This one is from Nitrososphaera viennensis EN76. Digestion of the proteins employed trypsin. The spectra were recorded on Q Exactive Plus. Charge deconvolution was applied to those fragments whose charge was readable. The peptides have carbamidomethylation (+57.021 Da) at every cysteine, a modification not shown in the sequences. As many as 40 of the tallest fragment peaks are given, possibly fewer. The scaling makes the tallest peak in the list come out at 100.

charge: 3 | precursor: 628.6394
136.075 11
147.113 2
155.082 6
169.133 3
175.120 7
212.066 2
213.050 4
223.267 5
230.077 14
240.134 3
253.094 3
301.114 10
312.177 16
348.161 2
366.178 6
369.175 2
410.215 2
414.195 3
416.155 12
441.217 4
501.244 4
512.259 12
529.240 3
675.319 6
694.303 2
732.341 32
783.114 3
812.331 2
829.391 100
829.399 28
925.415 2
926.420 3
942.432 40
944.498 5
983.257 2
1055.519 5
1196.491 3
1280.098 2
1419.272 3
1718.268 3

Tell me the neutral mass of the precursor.
Neutral mass: 1882.896 Da; formula: (m/z − 1.00728) × 3.

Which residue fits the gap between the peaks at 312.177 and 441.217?
That is a gap of 129.040, so it matches glutamate (E) (residue mass 129.043).

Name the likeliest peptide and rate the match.
DNAIYHDILPGYAEHR
How sure: firm

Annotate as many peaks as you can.
* 942.432 = b8
* 732.341 = y6
* 829.399 = y7
* 312.177 = y2
* 230.077 = b2
* 512.259 = y4
* 416.155 = internal YHD
* 136.075 = Imm-Y
* 301.114 = b3
* 175.120 = y1
* 155.082 = internal PG
* 366.178 = internal HDI
* 675.319 = y5
* 1055.519 = b9
* 441.217 = y3
* 213.050 = b2-17
* 253.094 = internal HD
* 529.240 = internal IYHD
* 926.420 = b8-17 isotope
* 414.195 = b4
* 925.415 = b8-17
* 812.331 = b7-17
* 212.066 = b2-18